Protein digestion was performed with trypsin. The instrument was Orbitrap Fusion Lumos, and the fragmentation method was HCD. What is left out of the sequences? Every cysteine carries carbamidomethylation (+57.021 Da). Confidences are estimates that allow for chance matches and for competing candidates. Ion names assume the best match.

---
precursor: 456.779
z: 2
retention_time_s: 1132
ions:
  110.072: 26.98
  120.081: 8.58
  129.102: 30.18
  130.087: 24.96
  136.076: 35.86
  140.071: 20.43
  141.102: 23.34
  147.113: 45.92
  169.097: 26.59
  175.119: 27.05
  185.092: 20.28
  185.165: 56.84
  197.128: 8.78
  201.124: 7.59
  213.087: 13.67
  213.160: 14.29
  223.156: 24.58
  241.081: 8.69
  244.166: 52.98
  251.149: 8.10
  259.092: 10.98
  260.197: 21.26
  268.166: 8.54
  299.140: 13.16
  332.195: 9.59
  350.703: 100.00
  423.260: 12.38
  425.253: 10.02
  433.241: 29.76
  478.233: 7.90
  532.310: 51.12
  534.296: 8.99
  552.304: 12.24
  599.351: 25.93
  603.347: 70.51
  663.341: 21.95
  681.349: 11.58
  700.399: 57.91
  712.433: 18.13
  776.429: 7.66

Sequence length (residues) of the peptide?
Number of residues: 9.

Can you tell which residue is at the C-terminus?
Lysine (K).

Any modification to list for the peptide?
No reportable modification.

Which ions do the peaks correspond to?
ion	m/z
y1	147.113
y3	332.195
y4	433.241
y5	532.310
y6	603.347
y7	700.399
y7++	350.703
b2	213.160
y1-H2O	129.102
y1-NH3	130.087
y2-NH3	201.124
a2	185.165
internal PA-CO	141.102
internal PA	169.097
internal VP	197.128
internal VPA	268.166

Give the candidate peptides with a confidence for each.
{"LVPAVTNAK": 0.99}